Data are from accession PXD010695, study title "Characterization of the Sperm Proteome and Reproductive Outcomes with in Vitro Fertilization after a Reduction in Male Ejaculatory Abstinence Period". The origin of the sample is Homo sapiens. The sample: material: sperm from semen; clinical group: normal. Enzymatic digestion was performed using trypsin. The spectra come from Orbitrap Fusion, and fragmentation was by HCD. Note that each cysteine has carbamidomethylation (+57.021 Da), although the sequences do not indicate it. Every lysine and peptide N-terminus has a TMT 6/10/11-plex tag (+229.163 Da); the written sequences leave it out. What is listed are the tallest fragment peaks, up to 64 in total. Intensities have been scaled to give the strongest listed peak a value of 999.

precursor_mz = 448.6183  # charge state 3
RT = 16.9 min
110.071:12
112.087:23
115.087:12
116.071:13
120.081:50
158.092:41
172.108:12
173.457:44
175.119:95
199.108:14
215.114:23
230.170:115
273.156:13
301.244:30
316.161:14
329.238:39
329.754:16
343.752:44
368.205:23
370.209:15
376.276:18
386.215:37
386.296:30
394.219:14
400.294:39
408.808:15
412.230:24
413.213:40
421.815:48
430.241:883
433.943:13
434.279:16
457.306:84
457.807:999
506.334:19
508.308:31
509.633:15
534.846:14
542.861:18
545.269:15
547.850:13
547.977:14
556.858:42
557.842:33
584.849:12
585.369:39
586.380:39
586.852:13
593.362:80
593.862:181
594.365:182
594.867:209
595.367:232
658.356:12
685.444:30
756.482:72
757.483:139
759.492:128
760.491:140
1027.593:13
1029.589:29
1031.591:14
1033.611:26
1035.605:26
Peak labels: y(1) +R = 175.119, y(4) +PTG = 430.241, y(5) +D = 545.269, y(6) +L = 658.356, y(7)++ +K = 508.308, b(1) +V = 329.238, b(2)++ +K = 343.752, b(3)++ +L = 400.294, b(4)++ +D = 457.807, b(5)++ +P = 506.334, b(6)++ +T = 556.858, b(7)++ +G = 585.369, y(1)-NH3 = 158.092, y(2)-NH3 = 215.114, y(3)-NH3 = 316.161, y(4)-H2O = 412.230, y(4)-NH3 = 413.213, b(6)-H2O++ = 547.850, a(1) = 301.244, int(PT) = 199.108, int(KLD) = 586.380, imm. R-NH3 = 112.087, cleaved tag = 230.170
Possible peptides:
  VKLDPTGR [0.99]
Chemical formula: C54[13C]8H108N14[15N]2O16; Theoretical neutral mass: 1342.8338 Da; Precursor mass error: -0.6 ppm; Explained intensity: 56%; Backbone bonds with an ion: 7 of 7; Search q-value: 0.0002; Source protein: Alpha-mannosidase 2C1 (MAN2C1, Q9NTJ4); Protein's organism: Homo sapiens; Measured neutral mass: 1342.833 Da; Residues the ladder does not order: none